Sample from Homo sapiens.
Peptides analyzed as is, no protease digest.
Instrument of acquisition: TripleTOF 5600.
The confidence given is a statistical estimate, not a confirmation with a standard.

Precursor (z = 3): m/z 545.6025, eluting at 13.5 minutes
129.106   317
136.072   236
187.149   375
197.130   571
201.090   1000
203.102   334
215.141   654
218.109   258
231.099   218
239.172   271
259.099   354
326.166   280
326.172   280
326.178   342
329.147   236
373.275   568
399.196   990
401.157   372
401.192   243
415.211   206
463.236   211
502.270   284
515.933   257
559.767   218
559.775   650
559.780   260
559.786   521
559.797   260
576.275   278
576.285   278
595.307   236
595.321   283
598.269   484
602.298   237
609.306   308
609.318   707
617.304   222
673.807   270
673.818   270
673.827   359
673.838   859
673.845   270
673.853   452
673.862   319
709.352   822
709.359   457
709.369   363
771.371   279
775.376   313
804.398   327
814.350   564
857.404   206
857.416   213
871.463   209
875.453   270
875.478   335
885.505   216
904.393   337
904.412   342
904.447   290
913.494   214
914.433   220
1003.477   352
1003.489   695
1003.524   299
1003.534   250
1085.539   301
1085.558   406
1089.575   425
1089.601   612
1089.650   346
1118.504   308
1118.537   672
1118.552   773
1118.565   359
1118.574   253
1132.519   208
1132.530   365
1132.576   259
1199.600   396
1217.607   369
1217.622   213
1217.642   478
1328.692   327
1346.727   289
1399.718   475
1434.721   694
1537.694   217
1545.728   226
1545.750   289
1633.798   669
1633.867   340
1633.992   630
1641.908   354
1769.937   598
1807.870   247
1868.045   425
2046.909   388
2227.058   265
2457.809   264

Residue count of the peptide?
It contains 15 residues.

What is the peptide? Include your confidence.
LTEAQKGFQDVEAQA
Conf.: 99%
Alternative assignments: n/a

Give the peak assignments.
197.130 b2-H2O, 201.090 y2-NH3, 215.141 b2, 326.172 b3-H2O, 329.147 int EAQ, 415.211 b4, 502.270 b9++, 559.775 b10++, 609.306 b11++, 673.838 b12++, 709.352 b13++, 875.453 b8, 1003.524 b9, 1118.552 b10, 1199.600 b11-H2O, 1217.622 b11, 1545.750 b14

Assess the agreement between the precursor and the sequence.
Error in ppm: -5.6 (calculated m/z 545.6055).

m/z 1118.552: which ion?
m/z 1118.552 is identified as b10, representing the first 10 residues (LTEAQKGFQD), charge 1+.

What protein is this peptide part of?
Bone marrow stromal antigen 2 (BST2, Q10589), residues 74 to 88.